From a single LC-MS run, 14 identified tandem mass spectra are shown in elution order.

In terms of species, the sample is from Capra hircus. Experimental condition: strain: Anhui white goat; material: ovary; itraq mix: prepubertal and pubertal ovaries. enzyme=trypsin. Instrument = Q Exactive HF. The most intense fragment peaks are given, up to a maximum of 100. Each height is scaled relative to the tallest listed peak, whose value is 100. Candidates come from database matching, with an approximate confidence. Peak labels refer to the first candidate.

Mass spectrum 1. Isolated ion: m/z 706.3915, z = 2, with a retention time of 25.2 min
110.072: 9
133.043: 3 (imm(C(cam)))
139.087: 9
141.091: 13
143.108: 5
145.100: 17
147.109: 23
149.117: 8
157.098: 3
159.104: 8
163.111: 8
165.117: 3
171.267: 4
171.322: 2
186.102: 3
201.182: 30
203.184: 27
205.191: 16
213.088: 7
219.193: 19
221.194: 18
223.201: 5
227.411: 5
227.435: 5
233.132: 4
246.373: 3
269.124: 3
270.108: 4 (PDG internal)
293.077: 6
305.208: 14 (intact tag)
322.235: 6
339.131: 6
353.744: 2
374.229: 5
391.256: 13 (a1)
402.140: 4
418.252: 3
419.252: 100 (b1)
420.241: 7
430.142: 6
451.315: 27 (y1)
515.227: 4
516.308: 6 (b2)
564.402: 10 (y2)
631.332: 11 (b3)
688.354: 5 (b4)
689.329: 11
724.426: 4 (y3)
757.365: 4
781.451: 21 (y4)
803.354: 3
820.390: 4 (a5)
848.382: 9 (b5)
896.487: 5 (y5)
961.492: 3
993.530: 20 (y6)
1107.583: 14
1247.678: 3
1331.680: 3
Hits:
1) [iTRAQ8plex]-NPDGC[Carbamidomethyl]LK[iTRAQ8plex] - firm

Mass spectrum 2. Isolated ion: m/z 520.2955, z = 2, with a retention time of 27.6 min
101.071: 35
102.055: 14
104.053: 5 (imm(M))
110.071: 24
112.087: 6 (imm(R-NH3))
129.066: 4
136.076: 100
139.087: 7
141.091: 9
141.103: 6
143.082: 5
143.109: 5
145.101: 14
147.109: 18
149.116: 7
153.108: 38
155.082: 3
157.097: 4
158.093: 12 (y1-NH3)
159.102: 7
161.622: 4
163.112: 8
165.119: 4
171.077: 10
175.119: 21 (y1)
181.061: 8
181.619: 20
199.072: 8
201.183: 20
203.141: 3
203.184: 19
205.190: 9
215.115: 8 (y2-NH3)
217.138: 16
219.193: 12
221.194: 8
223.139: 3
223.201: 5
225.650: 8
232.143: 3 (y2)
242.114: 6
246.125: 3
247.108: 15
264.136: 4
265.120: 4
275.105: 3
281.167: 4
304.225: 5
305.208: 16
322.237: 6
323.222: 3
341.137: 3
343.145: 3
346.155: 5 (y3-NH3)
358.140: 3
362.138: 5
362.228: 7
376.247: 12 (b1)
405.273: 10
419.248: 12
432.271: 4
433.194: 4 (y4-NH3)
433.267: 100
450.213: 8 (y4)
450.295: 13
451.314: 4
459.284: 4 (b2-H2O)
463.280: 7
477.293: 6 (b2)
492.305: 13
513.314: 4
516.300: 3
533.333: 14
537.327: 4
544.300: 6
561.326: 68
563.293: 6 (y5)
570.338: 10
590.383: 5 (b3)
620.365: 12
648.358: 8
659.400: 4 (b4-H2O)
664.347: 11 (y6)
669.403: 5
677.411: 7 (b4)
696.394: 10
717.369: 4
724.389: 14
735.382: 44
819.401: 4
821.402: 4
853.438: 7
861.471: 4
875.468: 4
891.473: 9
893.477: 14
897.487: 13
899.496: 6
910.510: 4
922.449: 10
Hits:
1) [iTRAQ8plex]-ATLSMGR - good

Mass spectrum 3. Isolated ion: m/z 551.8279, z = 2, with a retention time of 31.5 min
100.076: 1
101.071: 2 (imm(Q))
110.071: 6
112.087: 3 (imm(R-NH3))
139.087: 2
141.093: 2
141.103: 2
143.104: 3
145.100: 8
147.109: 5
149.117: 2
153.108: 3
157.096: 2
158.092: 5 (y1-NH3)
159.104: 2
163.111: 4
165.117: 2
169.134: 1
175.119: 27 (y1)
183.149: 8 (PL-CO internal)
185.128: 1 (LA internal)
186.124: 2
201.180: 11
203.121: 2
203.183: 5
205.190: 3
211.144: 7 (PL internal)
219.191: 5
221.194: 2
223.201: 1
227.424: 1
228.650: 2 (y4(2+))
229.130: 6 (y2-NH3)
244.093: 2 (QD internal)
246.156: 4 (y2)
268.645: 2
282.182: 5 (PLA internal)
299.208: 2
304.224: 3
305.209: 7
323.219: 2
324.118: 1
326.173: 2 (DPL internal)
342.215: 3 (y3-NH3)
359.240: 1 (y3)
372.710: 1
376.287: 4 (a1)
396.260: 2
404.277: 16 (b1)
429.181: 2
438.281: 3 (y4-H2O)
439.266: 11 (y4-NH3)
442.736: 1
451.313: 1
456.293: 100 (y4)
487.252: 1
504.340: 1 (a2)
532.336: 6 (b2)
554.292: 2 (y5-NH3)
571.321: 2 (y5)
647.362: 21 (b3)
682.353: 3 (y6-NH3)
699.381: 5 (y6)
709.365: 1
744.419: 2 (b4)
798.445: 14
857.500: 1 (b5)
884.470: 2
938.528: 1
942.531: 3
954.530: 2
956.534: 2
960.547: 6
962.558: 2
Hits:
1) [iTRAQ8plex]-VQDPLAR - firm

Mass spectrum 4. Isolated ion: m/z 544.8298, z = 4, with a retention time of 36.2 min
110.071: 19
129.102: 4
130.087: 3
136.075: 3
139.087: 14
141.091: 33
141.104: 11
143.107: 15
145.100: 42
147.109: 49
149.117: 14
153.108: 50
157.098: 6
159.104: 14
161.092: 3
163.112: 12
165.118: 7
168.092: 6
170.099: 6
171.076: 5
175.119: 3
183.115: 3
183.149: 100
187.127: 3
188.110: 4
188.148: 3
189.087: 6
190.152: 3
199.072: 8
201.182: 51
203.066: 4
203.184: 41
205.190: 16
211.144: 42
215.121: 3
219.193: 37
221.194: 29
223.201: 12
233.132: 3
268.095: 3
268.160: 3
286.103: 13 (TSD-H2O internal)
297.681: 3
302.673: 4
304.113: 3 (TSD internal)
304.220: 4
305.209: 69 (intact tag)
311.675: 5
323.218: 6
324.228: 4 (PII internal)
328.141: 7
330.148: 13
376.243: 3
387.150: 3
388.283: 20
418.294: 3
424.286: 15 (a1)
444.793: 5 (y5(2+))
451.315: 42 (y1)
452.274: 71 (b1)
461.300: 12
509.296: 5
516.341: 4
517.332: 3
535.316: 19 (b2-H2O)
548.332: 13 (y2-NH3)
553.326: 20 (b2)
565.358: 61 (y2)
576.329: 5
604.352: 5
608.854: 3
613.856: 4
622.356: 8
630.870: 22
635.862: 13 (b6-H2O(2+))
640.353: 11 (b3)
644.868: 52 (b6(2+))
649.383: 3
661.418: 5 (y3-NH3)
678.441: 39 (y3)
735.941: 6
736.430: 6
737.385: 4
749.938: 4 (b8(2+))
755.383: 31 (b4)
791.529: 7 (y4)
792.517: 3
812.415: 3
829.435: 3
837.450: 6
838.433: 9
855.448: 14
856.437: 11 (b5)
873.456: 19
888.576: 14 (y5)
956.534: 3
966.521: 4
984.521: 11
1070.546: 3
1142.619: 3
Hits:
1) [iTRAQ8plex]-FTSDTK[iTRAQ8plex]PIINK[iTRAQ8plex] - firm

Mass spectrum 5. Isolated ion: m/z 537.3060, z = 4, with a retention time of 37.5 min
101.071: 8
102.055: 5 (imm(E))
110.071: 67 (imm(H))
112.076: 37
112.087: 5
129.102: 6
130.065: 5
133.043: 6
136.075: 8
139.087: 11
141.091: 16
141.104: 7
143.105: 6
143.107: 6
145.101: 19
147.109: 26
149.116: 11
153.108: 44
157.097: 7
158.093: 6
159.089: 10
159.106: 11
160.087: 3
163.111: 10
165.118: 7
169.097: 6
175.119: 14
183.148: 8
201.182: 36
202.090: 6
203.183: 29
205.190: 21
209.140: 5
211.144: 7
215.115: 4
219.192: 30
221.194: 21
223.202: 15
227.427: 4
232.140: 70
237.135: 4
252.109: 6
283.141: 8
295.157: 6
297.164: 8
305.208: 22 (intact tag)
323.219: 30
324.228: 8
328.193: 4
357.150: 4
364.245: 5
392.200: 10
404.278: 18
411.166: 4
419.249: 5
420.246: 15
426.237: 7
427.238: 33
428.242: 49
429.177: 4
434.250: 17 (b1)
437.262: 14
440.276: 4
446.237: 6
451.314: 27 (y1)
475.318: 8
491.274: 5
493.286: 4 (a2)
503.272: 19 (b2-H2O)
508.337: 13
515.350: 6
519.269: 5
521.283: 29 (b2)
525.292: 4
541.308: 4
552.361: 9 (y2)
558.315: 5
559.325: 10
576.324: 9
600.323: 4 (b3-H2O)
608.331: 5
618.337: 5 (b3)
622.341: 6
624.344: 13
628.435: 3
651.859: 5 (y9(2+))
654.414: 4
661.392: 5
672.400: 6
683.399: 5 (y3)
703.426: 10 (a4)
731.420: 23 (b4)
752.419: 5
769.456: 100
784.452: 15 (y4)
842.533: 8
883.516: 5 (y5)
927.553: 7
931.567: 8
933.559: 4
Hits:
1) [iTRAQ8plex]-ESPLLPANHVTMTK[iTRAQ8plex] - firm

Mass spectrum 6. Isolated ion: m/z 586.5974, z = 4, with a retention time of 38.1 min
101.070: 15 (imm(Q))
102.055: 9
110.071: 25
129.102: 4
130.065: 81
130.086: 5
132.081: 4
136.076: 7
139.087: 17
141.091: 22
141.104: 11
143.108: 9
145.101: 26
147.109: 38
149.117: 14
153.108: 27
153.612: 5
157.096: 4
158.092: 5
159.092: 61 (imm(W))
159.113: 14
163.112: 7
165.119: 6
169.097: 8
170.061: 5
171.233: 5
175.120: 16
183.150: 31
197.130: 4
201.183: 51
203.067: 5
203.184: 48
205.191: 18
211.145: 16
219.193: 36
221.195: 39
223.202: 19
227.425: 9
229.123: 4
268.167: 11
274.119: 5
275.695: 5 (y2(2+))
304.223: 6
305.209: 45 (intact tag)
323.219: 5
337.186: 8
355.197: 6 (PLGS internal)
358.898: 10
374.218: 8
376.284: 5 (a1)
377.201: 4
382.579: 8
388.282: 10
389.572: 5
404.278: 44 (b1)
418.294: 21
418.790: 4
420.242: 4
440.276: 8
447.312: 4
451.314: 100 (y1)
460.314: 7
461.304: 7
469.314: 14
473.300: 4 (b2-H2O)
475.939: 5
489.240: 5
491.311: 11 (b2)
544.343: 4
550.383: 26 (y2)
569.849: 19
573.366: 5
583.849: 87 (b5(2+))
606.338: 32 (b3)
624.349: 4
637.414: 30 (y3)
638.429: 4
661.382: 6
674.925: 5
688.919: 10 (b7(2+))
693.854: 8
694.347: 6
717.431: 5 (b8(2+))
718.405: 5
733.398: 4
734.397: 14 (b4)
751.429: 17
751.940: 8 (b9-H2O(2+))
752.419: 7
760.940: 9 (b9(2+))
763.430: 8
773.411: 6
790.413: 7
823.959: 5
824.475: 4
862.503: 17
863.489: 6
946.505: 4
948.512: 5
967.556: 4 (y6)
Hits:
1) [iTRAQ8plex]-VSDQK[iTRAQ8plex]PLGSWSVK[iTRAQ8plex] - firm

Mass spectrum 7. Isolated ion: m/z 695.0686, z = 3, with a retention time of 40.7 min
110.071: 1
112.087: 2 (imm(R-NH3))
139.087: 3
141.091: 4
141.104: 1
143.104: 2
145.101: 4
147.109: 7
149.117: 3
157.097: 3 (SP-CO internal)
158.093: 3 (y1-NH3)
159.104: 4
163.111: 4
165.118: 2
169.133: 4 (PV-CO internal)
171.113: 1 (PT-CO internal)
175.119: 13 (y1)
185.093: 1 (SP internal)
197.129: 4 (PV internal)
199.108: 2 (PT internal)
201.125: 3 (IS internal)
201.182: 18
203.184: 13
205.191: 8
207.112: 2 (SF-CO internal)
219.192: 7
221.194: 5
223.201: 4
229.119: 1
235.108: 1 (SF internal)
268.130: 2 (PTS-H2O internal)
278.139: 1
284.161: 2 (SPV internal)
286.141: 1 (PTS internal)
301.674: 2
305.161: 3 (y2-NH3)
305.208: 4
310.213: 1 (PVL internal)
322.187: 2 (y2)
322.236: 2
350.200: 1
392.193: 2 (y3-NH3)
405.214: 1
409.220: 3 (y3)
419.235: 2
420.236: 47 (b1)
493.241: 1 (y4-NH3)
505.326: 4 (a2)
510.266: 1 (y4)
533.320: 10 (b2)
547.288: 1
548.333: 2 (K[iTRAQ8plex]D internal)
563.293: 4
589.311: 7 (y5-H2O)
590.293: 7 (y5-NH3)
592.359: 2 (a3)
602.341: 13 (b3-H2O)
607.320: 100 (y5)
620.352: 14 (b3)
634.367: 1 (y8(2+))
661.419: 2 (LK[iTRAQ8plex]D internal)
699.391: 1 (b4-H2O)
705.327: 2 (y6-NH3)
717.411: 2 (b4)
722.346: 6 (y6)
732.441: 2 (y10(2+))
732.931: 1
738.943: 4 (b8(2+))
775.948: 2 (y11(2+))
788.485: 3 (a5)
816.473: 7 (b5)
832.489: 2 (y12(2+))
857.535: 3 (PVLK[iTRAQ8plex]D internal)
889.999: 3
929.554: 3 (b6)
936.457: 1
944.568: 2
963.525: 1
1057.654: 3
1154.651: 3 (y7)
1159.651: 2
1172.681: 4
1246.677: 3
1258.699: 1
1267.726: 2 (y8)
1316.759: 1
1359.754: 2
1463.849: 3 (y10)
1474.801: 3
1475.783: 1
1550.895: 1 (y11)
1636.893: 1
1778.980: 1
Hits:
1) [iTRAQ8plex]-DISPVLK[iTRAQ8plex]DPTSFR - firm

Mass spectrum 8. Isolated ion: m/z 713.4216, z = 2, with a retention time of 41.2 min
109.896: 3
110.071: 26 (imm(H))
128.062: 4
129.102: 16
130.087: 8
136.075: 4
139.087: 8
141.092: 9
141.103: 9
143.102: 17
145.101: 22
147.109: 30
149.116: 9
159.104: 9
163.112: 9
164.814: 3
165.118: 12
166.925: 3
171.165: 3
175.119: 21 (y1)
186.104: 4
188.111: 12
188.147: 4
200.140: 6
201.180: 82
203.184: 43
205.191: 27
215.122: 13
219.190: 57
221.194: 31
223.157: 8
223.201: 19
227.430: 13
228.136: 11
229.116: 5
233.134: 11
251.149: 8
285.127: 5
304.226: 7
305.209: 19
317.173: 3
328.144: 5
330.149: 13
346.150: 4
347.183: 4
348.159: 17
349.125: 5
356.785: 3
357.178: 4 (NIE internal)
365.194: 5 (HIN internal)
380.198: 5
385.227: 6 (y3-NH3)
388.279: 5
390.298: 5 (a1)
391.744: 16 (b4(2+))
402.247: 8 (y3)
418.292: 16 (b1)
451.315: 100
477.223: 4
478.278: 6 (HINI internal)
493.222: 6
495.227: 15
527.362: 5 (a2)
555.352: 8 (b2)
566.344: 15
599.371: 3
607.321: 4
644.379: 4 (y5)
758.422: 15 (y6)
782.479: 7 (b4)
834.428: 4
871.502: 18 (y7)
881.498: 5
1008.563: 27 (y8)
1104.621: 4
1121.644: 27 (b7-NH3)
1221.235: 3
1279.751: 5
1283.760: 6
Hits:
1) [iTRAQ8plex]-LHINIENLR - firm

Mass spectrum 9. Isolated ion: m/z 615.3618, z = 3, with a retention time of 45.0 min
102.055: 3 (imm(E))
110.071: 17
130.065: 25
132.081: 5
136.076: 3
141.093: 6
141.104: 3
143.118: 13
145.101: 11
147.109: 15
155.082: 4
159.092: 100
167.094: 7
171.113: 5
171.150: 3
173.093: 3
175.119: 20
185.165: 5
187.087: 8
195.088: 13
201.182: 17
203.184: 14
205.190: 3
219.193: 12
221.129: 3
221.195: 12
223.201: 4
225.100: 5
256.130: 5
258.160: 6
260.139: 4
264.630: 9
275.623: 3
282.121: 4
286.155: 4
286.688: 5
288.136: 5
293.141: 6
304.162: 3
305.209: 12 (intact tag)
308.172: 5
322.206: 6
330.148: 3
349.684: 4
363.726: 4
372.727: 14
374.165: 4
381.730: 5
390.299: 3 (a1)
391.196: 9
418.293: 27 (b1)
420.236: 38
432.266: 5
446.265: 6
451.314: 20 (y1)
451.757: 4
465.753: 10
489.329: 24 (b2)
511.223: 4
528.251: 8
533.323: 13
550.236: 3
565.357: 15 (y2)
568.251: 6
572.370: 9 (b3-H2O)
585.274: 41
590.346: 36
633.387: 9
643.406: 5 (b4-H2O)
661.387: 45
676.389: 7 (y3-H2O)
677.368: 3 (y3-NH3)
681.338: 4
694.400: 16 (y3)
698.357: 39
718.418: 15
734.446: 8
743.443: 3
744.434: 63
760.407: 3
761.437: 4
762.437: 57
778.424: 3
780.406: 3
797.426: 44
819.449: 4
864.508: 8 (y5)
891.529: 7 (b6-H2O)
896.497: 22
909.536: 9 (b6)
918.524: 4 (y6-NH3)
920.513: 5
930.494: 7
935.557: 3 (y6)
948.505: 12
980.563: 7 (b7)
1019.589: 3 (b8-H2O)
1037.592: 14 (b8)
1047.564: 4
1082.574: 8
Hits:
1) [iTRAQ8plex]-LATATFAGIENK[iTRAQ8plex] - firm
Probably co-isolated: [iTRAQ8plex]-DLGATWVVLGHSER (3+, m/z 615.34): 175.119 = y1, 304.162 = y2, 528.251 = y4, 533.323 = b2, 585.274 = y5, 698.357 = y6, 797.426 = y7, 948.505 = b6, 1047.564 = b7, 1082.574 = y9

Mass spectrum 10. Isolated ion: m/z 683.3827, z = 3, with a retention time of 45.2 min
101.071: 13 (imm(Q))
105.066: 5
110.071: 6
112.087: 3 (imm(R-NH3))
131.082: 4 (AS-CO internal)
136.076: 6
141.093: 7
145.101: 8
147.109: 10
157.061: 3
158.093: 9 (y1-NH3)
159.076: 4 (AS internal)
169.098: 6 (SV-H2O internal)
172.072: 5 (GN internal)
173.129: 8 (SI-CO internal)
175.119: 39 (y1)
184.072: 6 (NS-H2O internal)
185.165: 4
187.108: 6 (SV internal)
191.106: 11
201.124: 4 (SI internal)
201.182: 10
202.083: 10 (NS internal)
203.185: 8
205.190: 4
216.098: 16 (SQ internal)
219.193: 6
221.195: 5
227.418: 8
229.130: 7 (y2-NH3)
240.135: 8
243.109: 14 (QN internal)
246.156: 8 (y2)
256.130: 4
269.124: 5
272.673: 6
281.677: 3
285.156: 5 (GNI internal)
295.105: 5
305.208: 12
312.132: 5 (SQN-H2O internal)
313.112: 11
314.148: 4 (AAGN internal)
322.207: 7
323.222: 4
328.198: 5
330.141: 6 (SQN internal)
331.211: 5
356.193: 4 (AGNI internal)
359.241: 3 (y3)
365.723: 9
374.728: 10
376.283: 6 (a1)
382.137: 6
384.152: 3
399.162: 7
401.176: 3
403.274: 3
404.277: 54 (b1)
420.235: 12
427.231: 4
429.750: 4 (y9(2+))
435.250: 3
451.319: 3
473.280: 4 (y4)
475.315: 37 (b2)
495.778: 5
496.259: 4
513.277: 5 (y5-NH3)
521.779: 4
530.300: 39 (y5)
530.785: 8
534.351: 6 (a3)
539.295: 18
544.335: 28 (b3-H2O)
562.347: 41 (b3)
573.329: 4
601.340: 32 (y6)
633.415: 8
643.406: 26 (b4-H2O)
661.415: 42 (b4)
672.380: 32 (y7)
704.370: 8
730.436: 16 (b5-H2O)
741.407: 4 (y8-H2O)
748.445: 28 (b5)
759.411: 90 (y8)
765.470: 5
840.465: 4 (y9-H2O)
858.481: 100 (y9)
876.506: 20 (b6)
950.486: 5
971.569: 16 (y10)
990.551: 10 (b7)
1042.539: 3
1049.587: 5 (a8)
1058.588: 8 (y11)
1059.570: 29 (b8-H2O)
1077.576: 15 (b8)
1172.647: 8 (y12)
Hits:
1) [iTRAQ8plex]-VASVSQNSIVSAAGNIAR - firm

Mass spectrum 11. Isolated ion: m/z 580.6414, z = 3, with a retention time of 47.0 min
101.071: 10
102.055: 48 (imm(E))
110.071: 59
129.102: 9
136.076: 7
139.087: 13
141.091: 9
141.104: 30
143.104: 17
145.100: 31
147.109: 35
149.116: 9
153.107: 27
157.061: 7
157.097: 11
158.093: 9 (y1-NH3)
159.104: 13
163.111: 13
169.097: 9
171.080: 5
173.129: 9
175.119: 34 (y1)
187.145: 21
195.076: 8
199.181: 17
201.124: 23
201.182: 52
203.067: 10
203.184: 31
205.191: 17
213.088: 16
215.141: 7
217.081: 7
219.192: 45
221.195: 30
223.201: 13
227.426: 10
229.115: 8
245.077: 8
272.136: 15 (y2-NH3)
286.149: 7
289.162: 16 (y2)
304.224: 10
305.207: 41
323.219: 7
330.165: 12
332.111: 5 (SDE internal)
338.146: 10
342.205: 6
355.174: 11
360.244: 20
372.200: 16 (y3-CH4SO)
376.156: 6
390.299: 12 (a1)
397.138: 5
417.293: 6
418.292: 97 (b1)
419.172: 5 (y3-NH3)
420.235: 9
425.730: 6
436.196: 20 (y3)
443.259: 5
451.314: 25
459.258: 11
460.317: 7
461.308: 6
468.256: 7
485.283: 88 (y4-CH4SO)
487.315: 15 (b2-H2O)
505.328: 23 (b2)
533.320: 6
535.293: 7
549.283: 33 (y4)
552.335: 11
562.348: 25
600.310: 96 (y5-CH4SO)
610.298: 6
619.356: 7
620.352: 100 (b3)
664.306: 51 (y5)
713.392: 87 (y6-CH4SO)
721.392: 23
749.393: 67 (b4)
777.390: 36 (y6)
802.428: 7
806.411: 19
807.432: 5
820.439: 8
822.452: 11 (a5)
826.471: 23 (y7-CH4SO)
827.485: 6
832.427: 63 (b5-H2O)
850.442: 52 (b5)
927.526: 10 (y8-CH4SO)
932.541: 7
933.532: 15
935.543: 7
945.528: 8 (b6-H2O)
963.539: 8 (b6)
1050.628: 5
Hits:
1) [iTRAQ8plex]-LSDETLLDIM[Oxidation]NR - firm

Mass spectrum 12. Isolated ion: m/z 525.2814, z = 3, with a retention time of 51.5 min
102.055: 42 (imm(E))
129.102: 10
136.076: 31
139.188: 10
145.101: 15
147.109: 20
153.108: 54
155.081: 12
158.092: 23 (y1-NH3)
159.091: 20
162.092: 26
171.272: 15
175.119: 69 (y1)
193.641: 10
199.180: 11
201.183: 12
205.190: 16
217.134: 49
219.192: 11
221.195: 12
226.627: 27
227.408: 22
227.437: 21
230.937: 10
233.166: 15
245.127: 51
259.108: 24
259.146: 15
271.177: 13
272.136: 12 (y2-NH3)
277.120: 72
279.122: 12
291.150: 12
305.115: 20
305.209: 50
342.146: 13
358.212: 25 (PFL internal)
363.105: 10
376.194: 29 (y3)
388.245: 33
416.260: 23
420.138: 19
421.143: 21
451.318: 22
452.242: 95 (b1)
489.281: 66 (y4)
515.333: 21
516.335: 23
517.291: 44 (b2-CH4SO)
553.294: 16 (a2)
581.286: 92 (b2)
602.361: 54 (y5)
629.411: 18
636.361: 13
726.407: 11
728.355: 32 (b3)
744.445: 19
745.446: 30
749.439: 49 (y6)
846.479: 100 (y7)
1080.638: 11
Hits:
1) [iTRAQ8plex]-M[Oxidation]EFPFLLSNR - firm

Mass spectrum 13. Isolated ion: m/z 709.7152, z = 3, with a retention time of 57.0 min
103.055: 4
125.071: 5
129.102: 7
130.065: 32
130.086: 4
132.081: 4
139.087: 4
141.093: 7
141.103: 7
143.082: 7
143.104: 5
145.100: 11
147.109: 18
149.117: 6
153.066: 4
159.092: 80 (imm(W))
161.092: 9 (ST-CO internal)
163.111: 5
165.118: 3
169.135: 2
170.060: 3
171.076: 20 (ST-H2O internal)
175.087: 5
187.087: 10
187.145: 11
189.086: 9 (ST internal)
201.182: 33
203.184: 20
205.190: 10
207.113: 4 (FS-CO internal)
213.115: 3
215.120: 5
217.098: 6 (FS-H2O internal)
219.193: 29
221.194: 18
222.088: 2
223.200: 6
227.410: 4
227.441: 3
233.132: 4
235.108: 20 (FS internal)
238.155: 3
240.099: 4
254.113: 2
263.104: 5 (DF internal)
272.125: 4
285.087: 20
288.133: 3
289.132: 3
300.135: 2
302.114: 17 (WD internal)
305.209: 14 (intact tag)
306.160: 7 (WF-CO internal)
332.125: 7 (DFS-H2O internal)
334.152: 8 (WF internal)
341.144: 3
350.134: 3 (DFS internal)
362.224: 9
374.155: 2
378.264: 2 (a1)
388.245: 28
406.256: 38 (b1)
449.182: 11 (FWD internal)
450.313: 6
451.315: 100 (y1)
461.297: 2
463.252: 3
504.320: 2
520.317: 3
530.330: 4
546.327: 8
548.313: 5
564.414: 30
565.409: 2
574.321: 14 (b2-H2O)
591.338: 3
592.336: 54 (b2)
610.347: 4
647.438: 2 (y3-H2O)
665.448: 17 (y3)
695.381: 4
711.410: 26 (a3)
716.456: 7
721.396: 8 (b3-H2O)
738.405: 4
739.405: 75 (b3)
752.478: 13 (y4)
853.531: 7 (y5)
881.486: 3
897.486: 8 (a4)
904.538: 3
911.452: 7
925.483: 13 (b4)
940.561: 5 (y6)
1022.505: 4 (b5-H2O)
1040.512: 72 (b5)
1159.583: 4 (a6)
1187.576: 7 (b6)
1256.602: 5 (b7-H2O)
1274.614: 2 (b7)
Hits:
1) [iTRAQ8plex]-TWFWDFSTSTIK[iTRAQ8plex] - firm

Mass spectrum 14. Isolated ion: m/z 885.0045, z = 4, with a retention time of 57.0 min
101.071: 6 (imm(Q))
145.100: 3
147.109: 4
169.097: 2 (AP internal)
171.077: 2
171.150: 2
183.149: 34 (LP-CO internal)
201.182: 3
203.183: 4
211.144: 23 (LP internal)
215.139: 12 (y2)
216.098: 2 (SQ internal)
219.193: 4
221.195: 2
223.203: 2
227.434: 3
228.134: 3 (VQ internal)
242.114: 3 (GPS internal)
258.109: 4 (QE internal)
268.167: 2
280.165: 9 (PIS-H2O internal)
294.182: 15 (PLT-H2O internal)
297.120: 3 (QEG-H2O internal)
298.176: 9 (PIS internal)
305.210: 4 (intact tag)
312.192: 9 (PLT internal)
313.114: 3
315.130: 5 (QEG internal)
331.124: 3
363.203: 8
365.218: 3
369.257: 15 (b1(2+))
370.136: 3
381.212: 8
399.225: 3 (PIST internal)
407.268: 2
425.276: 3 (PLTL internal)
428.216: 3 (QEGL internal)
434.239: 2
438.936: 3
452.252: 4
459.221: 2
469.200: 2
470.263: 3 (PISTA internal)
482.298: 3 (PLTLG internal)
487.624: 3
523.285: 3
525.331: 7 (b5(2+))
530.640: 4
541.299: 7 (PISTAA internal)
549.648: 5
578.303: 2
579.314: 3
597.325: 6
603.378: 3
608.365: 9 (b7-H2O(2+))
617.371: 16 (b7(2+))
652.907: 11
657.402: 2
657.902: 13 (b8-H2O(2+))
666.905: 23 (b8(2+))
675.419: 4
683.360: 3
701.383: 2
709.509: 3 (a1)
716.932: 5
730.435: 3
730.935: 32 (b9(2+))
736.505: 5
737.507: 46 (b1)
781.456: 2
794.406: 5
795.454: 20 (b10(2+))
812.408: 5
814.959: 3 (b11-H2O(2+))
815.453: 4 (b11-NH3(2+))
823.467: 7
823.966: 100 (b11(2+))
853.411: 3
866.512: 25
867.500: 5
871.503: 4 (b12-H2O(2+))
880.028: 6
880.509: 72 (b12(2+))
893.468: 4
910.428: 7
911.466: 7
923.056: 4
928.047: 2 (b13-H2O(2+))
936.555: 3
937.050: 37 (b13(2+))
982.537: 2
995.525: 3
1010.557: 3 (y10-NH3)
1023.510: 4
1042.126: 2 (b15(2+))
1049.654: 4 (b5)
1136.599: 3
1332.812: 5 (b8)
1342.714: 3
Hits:
1) [iTRAQ8plex]-K[iTRAQ8plex]PTGGPSVQEGLLPISTAAPLTLGNSQVVP - good